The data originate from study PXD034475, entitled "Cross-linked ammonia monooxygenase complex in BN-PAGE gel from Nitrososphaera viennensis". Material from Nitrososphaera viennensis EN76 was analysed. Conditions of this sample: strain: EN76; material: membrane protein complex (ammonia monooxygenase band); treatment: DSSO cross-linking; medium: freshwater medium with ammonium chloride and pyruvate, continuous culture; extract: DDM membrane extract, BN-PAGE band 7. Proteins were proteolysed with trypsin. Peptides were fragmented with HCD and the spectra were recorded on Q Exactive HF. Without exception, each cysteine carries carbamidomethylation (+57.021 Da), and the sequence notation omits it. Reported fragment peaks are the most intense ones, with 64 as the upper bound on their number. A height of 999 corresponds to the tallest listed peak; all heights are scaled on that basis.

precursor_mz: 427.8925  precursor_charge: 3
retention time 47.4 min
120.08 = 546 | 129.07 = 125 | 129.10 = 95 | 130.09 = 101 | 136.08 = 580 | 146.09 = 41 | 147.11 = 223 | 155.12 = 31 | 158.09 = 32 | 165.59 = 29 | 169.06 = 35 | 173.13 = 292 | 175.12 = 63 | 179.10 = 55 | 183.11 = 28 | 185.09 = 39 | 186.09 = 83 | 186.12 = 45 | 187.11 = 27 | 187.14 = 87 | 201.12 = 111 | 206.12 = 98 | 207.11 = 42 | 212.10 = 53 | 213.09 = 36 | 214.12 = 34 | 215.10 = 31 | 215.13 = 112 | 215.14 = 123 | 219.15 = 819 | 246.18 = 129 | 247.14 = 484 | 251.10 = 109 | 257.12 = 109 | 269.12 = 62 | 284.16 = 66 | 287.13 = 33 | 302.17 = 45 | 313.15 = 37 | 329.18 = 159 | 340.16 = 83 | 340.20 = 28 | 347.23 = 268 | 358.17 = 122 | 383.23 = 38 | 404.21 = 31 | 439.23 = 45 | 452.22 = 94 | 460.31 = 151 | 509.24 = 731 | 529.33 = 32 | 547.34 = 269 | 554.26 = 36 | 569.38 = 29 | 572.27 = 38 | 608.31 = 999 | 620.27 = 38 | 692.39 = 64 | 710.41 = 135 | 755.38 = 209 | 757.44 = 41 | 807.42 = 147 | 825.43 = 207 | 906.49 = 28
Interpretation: AGQTVDYSITVK [almost certain, 99%]
Molecular formula: C56H92N14O20
Theoretical neutral mass: 1280.6612 Da
Explained intensity: 37%
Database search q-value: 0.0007
Protein's organism: Nitrososphaera viennensis
Neutral mass: 1280.656 Da
Peak assignments:
120.08 = 546 ? | 129.07 = 125 b_2 | 129.10 = 95 y_1-H2O | 130.09 = 101 y_1-NH3 | 136.08 = 580 Imm-Y | 146.09 = 41 ? | 147.11 = 223 y_1 | 155.12 = 31 ? | 158.09 = 32 ? | 165.59 = 29 ? | 169.06 = 35 ? | 173.13 = 292 ? | 175.12 = 63 ? | 179.10 = 55 ? | 183.11 = 28 ? | 185.09 = 39 ? | 186.09 = 83 ? | 186.12 = 45 ? | 187.11 = 27 ? | 187.14 = 87 ? | 201.12 = 111 ? | 206.12 = 98 ? | 207.11 = 42 ? | 212.10 = 53 ? | 213.09 = 36 ? | 214.12 = 34 ? | 215.10 = 31 ? | 215.13 = 112 ? | 215.14 = 123 ? | 219.15 = 819 ? | 246.18 = 129 y_2 | 247.14 = 484 ? | 251.10 = 109 ? | 257.12 = 109 b_3 | 269.12 = 62 int(GQT-H2O) | 284.16 = 66 int(SIT-H2O) | 287.13 = 33 int(GQT) | 302.17 = 45 int(SIT) | 313.15 = 37 ? | 329.18 = 159 int(QTV) | 340.16 = 83 b_4-H2O | 340.20 = 28 ? | 347.23 = 268 y_3 | 358.17 = 122 b_4 | 383.23 = 38 ? | 404.21 = 31 y_7-H2O²⁺ | 439.23 = 45 b_5-H2O | 452.22 = 94 ? | 460.31 = 151 y_4 | 509.24 = 731 ? | 529.33 = 32 y_5-H2O | 547.34 = 269 y_5 | 554.26 = 36 b_6-H2O | 569.38 = 29 ? | 572.27 = 38 b_6 | 608.31 = 999 ? | 620.27 = 38 ? | 692.39 = 64 y_6-H2O | 710.41 = 135 y_6 | 755.38 = 209 ? | 757.44 = 41 ? | 807.42 = 147 y_7-H2O | 825.43 = 207 y_7 | 906.49 = 28 y_8-H2O